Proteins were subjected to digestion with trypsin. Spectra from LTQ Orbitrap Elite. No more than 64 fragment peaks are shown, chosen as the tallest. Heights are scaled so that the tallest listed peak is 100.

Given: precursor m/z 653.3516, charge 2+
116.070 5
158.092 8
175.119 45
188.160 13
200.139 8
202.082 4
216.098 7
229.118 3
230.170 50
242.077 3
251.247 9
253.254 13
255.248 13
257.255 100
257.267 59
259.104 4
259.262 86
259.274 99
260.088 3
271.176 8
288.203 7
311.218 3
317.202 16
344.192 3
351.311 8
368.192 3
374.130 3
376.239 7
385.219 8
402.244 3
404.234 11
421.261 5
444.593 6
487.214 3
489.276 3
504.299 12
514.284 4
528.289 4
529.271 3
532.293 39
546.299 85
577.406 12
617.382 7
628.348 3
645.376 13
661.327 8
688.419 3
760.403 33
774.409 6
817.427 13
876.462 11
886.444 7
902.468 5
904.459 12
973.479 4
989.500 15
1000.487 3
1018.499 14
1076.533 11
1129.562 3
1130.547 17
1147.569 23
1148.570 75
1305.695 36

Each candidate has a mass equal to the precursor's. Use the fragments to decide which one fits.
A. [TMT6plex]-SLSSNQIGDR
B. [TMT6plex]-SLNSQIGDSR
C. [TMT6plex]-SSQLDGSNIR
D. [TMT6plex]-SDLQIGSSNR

C, i.e. [TMT6plex]-SSQLDGSNIR.

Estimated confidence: high
Fragment ions: y1-NH3 (158.09), y1 (175.12), intact tag (230.17), int(DGS-H2O) (242.08), int(GSN) (259.10), int(DGS) (260.09), y2-NH3 (271.18), y2 (288.20), b1 (317.20), int(DGSN) (374.13), a2 (376.24), y3-NH3 (385.22), y3 (402.24), b2 (404.23), y4 (489.28), a3 (504.30), b3-H2O (514.28), y5-H2O (528.29), y5-NH3 (529.27), b3 (532.29), y5 (546.30), a4 (617.38), b4-NH3 (628.35), b4 (645.38), y6 (661.33), b5 (760.40), y7 (774.41), b6 (817.43), a7 (876.46), b7-H2O (886.44), y8 (902.47), b7 (904.46), y9 (989.50), b8-H2O (1000.49), b8 (1018.50), precursor (1305.70)